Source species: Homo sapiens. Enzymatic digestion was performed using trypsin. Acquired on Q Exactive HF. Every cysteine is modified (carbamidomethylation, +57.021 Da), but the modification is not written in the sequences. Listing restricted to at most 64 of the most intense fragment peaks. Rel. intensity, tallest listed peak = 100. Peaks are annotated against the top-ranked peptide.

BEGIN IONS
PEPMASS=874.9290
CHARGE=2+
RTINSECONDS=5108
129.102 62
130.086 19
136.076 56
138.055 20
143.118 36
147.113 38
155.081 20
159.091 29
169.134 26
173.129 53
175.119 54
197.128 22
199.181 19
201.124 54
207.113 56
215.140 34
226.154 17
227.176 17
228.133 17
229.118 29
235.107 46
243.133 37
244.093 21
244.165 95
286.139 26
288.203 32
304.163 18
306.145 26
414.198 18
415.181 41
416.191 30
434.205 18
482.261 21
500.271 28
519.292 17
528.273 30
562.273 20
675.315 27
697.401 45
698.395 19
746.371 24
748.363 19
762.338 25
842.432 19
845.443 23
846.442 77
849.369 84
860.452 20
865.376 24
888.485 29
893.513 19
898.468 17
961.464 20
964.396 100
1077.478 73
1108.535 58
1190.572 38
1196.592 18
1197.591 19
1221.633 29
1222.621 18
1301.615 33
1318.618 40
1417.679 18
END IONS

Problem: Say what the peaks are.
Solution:
| m/z | ion |
|---|---|
| 175.119 | y1 +R |
| 304.163 | y2 +E |
| 675.315 | y5 +NQE |
| 762.338 | y6 +S |
| 849.369 | y7 +S |
| 964.396 | y8 +D |
| 1077.478 | y9 +L |
| 1190.572 | y10 +L |
| 1318.618 | y11 +Q |
| 1417.679 | y12 +V |
| 416.191 | y7-H2O++ |
| 1301.615 | y11-NH3 |
| 197.128 | b2-CH4SO |

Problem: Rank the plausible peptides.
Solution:
* LM[Oxidation]AVQLLDSSNQEER | confident

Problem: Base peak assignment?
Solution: m/z 964.396 corresponds to y8, i.e. the last 8 residues (DSSNQEER), charge 1+.